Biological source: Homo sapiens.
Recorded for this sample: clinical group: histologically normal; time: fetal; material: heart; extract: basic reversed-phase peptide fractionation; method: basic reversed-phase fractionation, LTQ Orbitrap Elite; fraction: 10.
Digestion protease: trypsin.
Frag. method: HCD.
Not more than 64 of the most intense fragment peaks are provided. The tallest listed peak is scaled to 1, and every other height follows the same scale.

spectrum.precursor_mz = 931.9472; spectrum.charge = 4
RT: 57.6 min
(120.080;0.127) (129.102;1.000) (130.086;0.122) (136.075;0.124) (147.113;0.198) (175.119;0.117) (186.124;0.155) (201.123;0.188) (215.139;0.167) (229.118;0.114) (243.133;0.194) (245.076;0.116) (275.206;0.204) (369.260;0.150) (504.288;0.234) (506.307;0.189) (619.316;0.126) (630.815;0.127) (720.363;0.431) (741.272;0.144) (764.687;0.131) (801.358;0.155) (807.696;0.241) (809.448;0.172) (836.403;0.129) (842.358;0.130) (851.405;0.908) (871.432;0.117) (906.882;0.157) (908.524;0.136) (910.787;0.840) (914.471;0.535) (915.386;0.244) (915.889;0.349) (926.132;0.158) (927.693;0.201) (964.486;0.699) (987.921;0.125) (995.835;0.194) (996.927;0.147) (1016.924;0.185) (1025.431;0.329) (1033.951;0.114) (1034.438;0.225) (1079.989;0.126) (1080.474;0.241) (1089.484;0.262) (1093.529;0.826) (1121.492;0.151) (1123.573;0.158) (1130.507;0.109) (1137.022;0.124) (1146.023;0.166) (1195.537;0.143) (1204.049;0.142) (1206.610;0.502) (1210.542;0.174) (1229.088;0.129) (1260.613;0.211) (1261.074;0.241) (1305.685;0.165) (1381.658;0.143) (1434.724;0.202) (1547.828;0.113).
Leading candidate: EDTEEHHLRDYFEQYGKIEVIEIMTDRGSGK (99%)
Elemental formula: C161H246N44O56S | Monoisotopic mass: 3723.7475 Da | Explained intensity: 64% | Precursor neutral mass: 3723.760 Da
What each peak is: 129.102 is y1-H2O | 851.405 is y8 | 1093.529 is y10 | 964.486 is y9 | 1206.610 is y11 | 720.363 is y7 | 915.889 is b14^2 iso1 | 1025.431 is b16^2 | 1089.484 is b17^2 | 915.386 is b14^2 | 1080.474 is b17-H2O^2 | 504.288 is y5 | 1434.724 is y13 | 927.693 is precursor-NH3^4 | 147.113 is y1 | 243.133 is int. IE | 201.123 is int. EV-CO | 1016.924 is b16-NH3^2 | 1210.542 is b19^2 | 215.139 is int. IE-CO | 1146.023 is b18^2 | 1305.685 is y12 | 906.882 is b14-NH3^2 | 186.124 is y2-H2O | 996.927 is b15^2 | 741.272 is b6 | 842.358 is b13-H2O^2 | 120.080 is F immonium | 619.316 is y6 | 987.921 is b15-H2O^2 | 136.075 is Y immonium | 1137.022 is b18-H2O^2 | 130.086 is y1-NH3 | 245.076 is b2 | 229.118 is int. EV | 1547.828 is y14